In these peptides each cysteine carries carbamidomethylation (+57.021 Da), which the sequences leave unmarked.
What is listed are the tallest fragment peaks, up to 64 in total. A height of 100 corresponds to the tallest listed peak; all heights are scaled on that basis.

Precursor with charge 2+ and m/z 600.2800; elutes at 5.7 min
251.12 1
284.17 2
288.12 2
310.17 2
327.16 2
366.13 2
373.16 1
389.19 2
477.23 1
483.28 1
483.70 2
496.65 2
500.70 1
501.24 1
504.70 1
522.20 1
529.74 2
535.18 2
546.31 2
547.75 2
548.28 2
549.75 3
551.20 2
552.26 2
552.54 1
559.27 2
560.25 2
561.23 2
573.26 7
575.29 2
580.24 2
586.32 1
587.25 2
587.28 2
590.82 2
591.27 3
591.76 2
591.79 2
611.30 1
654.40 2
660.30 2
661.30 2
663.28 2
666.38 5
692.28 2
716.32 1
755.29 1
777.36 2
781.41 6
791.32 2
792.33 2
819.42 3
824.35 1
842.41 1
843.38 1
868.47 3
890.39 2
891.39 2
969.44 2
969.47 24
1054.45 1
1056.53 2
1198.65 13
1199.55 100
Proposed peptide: TEGMDKEVYK [confident, 99%]
PTMs: none | Theoretical neutral mass: 1198.5540 Da | Error: -7.1 ppm | Explained intensity: 59% | Bond coverage: 7 of 9 | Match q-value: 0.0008
Ions assigned: 288.12: b3; 310.17: y2; 549.75: y9 2+; 591.27: precursor-H2O 2+; 591.76: precursor-NH3 2+; 666.38: y5; 781.41: y6; 791.32: b7; 890.39: b8; 891.39: b8 13C; 969.47: y8; 1199.55: precursor

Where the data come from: The peptides result from digestion with trypsin.